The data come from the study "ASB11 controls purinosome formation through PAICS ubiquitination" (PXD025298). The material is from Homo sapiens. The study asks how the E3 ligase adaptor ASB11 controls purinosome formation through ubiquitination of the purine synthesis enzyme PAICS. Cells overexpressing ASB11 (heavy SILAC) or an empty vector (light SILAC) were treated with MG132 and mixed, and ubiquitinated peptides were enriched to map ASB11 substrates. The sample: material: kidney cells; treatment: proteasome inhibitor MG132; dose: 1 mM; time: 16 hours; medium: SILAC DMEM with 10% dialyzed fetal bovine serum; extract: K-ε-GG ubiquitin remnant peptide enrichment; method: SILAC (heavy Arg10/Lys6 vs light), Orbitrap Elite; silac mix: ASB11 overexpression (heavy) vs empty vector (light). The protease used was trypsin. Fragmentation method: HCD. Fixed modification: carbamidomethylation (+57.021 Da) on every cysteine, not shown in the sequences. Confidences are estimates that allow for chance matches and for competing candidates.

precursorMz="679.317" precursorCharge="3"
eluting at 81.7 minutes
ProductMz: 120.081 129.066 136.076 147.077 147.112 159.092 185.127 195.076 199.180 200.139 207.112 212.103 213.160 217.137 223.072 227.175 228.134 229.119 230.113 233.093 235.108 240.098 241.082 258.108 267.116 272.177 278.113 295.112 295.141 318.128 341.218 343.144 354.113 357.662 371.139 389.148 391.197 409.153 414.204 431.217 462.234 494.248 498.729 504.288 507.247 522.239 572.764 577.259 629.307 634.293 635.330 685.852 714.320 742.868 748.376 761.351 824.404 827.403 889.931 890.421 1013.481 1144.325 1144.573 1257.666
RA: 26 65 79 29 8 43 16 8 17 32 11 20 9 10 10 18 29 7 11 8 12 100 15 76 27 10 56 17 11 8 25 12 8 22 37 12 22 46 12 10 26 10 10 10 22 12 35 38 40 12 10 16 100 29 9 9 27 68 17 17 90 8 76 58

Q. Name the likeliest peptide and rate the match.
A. {"EQMYNILMWIHDNYR[+10.0083]": 0.99}

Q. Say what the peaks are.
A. 136.076 immonium Y, 159.092 immonium W, 185.127 y1, 199.180 int(IL-28), 200.139 int(NI-28), 227.175 int(IL), 228.134 int(NI), 230.113 a2, 240.098 b2-18, 241.082 b2-17, 258.108 b2, 267.116 int(MY-28), 278.113 int(YN), 295.112 int(MY), 318.128 int(MW), 341.218 int(NIL), 357.662 y5(2+), 371.139 b3-18, 389.148 b3, 391.197 int(YNI), 409.153 int(MYN), 414.204 y6(2+), 431.217 int(LMW), 462.234 y3, 498.729 y7-17(2+), 504.288 int(YNIL), 507.247 y7(2+), 522.239 int(MYNI), 572.764 y8(2+), 577.259 y4, 629.307 y9(2+), 685.852 y10(2+), 714.320 y5, 742.868 y11(2+), 824.404 y12(2+), 827.403 y6, 889.931 y13(2+), 890.421 y13(2+) isotope, 1013.481 y7

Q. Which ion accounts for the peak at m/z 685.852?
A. The signal at m/z 685.852 is annotated y10(2+): the last 10 residues (ILMWIHDNYR), charge 2+.

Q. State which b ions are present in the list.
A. b2 and b3.

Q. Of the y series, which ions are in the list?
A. y1, y3, y4, y5, y6, y7, y8, y9, y10, y11, y12 and y13.